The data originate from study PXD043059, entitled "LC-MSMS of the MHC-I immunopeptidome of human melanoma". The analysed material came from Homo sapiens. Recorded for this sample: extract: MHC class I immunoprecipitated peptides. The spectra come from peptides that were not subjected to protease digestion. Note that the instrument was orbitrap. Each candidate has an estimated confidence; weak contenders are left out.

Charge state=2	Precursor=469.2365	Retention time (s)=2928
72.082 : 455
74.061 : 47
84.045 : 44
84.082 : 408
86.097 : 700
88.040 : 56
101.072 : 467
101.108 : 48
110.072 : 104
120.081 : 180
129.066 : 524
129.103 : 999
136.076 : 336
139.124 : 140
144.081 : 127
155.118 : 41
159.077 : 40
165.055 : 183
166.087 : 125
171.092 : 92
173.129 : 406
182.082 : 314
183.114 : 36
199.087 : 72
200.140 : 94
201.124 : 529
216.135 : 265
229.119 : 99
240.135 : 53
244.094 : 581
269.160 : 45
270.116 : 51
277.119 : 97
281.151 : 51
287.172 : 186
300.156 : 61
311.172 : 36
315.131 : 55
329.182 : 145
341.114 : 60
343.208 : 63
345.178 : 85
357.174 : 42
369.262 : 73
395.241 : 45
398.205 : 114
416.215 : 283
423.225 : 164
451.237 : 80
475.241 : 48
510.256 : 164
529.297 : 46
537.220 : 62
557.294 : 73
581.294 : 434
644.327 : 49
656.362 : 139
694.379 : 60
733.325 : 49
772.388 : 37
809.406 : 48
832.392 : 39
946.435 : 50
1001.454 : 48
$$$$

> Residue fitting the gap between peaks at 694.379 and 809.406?
Here the gap is 115.027, a match for aspartate (D) with its residue mass of 115.027.

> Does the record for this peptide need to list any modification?
The answer is no.

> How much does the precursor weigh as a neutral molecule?
Neutral mass = 2 × (m/z − 1.00728) = 936.458 Da.

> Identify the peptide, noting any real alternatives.
GADIASKEF (0.99)

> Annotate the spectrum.
y1+ at 166.087, y3+ at 423.225, y4+ at 510.256, y5+ at 581.294, y6+ at 694.379, y7+ at 809.406, b2+ at 129.066, b3+ at 244.094, b4+ at 357.174, b8+ at 772.388, y2-H2O+ at 277.119, a2+ at 101.072, a4+ at 329.182, internal ASK-H2O at 269.160, internal ASK at 287.172, internal ADI at 300.156, internal SKE at 345.178, internal ASKE at 416.215, E-H2O immonium at 84.045, K-NH3 immonium at 84.082, L/I immonium at 86.097, D immonium at 88.040, K immonium at 101.108, F immonium at 120.081

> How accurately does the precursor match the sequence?
The expected m/z is 469.2349, making the error +3.4 ppm.

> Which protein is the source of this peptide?
Lysine-specific demethylase 5B (KDM5B, Q9UGL1), residues 426 to 434.